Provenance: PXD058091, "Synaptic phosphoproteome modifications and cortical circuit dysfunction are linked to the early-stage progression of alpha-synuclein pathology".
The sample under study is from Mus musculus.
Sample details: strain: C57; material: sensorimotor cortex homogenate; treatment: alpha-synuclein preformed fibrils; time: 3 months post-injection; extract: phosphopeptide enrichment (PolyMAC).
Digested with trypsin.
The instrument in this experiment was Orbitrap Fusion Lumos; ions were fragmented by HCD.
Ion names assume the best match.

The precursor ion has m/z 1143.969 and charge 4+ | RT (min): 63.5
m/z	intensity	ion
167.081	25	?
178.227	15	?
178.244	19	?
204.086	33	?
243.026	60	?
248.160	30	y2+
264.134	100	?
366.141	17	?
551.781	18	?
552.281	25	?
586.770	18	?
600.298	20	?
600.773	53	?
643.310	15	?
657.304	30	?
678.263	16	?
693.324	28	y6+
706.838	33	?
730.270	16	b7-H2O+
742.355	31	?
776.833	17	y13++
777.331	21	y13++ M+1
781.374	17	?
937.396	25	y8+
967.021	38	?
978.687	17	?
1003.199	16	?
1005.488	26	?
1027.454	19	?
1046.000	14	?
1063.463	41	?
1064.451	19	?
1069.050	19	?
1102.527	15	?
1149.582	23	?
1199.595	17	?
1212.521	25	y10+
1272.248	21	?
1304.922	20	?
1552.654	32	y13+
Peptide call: MAS[Phospho]PPPSGPPSAAHT[Phospho]PFHQS[Phospho]PVEEKSEPQDFQEDSWGDTK, 10%; else MAS[Phospho]PPPS[Phospho]GPPSAAHTPFHQS[Phospho]PVEEKSEPQDFQEDSWGDTK, 5%; else MAS[Phospho]PPPSGPPSAAHTPFHQS[Phospho]PVEEKS[Phospho]EPQDFQEDSWGDTK, 5%; else MAS[Phospho]PPPSGPPS[Phospho]AAHTPFHQS[Phospho]PVEEKSEPQDFQEDSWGDTK, 5%